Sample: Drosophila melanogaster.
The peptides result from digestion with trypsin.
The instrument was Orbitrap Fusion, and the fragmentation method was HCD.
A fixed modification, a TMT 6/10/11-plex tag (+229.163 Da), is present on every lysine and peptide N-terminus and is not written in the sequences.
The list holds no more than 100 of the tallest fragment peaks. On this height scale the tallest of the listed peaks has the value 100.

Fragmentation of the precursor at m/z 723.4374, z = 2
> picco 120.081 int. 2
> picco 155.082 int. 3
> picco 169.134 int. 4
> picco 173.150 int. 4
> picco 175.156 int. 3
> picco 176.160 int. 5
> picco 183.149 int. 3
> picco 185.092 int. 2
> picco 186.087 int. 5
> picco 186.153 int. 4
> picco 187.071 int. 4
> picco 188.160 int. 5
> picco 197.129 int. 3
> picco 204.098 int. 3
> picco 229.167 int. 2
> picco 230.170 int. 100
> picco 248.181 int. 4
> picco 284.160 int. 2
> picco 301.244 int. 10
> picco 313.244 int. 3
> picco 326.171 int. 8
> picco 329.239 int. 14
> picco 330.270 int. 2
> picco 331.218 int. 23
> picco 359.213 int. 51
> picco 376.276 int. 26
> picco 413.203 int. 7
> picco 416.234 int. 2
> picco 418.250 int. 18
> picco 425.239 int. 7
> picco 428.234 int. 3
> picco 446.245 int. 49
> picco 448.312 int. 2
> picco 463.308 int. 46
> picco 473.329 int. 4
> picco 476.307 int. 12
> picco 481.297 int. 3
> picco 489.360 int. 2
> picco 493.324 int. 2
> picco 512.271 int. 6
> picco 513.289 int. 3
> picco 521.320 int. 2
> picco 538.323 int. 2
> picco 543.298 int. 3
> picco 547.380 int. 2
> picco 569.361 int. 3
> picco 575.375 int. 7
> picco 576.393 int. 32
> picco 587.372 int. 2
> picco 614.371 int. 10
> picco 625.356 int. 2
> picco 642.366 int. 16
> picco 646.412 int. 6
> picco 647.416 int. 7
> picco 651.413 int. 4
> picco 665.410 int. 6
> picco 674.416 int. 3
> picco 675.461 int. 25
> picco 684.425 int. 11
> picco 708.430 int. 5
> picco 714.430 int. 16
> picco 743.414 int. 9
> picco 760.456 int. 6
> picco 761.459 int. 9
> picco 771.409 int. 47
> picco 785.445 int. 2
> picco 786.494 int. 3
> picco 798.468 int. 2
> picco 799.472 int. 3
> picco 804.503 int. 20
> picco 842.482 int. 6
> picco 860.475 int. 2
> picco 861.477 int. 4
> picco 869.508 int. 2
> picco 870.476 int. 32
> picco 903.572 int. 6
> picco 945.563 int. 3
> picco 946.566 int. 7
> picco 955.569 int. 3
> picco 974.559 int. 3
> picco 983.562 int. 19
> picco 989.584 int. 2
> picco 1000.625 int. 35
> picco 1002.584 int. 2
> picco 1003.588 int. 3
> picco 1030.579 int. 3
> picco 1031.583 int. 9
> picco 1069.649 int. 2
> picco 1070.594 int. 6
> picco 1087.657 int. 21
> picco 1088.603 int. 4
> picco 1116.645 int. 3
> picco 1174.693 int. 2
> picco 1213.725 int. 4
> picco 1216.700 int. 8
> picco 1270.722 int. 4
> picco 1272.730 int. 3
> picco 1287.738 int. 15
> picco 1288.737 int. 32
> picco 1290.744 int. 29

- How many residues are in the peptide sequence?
  9 amino acid residues.

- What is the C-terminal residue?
  That is lysine (K).

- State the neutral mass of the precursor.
  1444.860 Da, obtained as 2 × (m/z − 1.00728).

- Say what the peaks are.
  y1 376.276 | y2 463.308 | y3 576.393 | y4 675.461 | y5 804.503 | y6 903.572 | y7 1000.625 | y8 1087.657 | b1 359.213 | b2 446.245 | b3 543.298 | b4 642.366 | b5 771.409 | b6 870.476 | b7 983.562 | b8 1070.594 | y5-H2O 786.494 | y8-H2O 1069.649 | b2-H2O 428.234 | a1 331.218 | a2 418.250 | a4 614.371 | a5 743.414 | a6 842.482 | a7 955.569 | prec-H2O++ 714.430 | int PV-CO 169.134 | int SP 185.092 | int PV 197.129 | int SPV 284.160 | int PVE 326.171 | int SPVE 413.203 | int PVEV 425.239 | int PVEVI 538.323 | int PVEVIS 625.356 | whole tag 230.170

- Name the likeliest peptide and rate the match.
  - ESPVEVISK [99%]

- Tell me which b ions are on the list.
  b1, b2, b3, b4, b5, b6, b7 and b8.

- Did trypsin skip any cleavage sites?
  None.

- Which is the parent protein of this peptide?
  Nuclear pore complex protein Nup160 homolog (Nup160, Q9VKJ3), residues 588 to 596.